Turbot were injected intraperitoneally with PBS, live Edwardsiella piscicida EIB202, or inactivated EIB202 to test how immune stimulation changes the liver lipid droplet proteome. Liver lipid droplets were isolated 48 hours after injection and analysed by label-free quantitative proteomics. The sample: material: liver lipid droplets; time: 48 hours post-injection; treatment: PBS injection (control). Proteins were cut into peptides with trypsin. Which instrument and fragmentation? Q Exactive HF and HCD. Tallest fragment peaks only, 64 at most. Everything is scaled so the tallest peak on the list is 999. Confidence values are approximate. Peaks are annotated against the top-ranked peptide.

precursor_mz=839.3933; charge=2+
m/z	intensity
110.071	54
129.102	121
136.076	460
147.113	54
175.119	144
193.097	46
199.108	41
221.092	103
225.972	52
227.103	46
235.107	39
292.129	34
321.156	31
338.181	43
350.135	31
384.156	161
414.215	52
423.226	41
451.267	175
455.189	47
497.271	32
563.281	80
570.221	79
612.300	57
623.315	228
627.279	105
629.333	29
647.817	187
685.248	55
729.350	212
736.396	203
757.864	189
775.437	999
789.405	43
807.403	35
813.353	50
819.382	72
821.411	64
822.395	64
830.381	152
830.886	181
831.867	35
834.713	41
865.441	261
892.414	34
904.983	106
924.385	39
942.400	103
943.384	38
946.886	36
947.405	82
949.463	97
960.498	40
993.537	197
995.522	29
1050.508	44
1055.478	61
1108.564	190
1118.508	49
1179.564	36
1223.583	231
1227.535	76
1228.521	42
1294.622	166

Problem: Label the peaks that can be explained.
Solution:
- 175.119: y1 +R
- 338.181: y2 +Y
- 451.267: y3 +L
- 623.315: y5 +GD
- 736.396: y6 +I
- 865.441: y7 +E
- 993.537: y8 +K
- 497.271: y8++
- 1108.564: y9 +D
- 1223.583: y10 +N[+0.9840]
- 612.300: y10++
- 1294.622: y11 +A
- 647.817: y11++
- 729.350: y12++ +Y
- 757.864: y13++ +G
- 221.092: b2 +YG
- 384.156: b3 +Y
- 455.189: b4 +A
- 570.221: b5 +N[+0.9840]
- 685.248: b6 +D
- 813.353: b7 +K
- 1055.478: b9 +EI
- 1227.535: b11 +GD
- 321.156: y2-NH3
- 924.385: b8-H2O
- 193.097: a2
- 830.381: p-H2O++
- 830.886: p-NH3++
- 235.107: internal YA
- 292.129: internal GYA
- 350.135: internal YAN[+0.9840]
- 136.076: imm(Y)

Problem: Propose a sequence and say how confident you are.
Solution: YGYAN[+0.9840]DKEIGDLYR
Est. probability: 99%
Not ruled out: -

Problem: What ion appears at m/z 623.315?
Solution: Identity of m/z 623.315: y5 - the last 5 residues (GDLYR), charge 1+.

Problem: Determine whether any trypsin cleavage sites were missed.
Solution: 1 left uncut: after K7.